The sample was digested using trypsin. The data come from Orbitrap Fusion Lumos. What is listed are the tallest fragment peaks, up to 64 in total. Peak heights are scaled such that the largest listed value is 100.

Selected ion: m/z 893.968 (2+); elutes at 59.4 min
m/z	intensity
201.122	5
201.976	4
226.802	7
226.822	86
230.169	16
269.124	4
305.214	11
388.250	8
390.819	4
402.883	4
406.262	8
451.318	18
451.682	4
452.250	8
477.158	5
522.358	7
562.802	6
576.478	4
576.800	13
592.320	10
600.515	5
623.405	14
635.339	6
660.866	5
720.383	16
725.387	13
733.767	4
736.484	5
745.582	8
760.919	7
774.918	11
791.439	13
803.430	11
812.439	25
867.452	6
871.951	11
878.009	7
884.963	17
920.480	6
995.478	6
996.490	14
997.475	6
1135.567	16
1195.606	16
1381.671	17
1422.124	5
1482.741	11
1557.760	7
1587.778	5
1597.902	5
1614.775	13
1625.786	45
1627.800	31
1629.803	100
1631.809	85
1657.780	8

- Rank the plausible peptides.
  - (tmtpro)-TGEQFERPVTVGY [secure, 99%]

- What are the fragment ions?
  305.214 -> tag ion; 406.262 -> b1; 576.800 -> b7++; 592.320 -> b3; 635.339 -> y6; 720.383 -> b4; 725.387 -> b10++; 774.918 -> b11++; 791.439 -> y7; 803.430 -> b12++; 867.452 -> b5; 884.963 -> prec-H2O++; 920.480 -> y8; 996.490 -> b6; 1135.567 -> b7-NH3; 1195.606 -> y10; 1381.671 -> y12

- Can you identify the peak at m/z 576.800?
  m/z 576.800 is identified as b7++, representing the first 7 residues (TGEQFER), charge 2+.

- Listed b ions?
  b1, b3, b4, b5, b6, b7, b10, b11 and b12.

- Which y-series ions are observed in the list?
  y6, y7, y8, y10 and y12.

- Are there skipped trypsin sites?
  There are none.